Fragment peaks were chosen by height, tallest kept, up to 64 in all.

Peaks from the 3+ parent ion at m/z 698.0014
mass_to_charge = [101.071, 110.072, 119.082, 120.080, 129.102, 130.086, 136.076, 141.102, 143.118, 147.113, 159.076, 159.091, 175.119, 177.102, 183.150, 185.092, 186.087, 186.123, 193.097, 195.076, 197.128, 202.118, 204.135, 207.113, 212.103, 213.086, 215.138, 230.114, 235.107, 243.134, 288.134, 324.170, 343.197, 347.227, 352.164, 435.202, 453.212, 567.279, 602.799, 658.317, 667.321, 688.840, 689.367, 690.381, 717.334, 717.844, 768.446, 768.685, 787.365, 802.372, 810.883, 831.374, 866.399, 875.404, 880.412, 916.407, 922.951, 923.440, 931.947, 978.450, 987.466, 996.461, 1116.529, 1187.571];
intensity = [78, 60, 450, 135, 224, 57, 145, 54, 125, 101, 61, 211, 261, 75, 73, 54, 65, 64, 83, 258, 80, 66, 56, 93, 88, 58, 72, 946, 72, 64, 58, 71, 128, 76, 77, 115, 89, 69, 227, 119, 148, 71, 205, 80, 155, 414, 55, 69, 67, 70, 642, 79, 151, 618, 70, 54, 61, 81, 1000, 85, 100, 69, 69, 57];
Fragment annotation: Imm-Q (101.071), internal AS (159.076), Imm-W (159.091), y1+ (175.119), a2+ (202.118), b2-H2O+ (212.103), b2-NH3+ (213.086), internal LE-CO (215.138), b2+ (230.114), internal LE (243.134), internal WT (288.134), b3+ (343.197), y9++ (567.279), y10++ (602.799), b5+ (658.317), y11++ (667.321), y5+ (689.367), y12++ (717.844), y6-NH3+ (787.365), y13-NH3++ (802.372), y13++ (810.883), y14-H2O++ (866.399), y14++ (875.404), y7-NH3+ (916.407), y15-NH3++ (923.440), y15++ (931.947), y16-NH3++ (987.466), y9-NH3+ (1116.529), y10-NH3+ (1187.571)
Sequence: TQLEWTEASLEDEQTRR
Est. probability: 99%
Mods: none
Chemical formula: C87H138N26O34
Monoisotopic mass: 2090.9869 Da
Bond coverage: 9 of 16
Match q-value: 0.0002
Protein match: Ribosome-binding protein 1 (RRBP1, F7D6P8)
Position in protein: 1313-1329
Precursor neutral mass: 2090.982 Da

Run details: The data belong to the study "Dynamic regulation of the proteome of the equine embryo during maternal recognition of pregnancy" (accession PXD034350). The sample under study is from Equus caballus. Sample conditions: material: embryo (conceptus). Protease for the digest: trypsin. The measurements used Q Exactive HF as the mass spectrometer and HCD for fragmentation.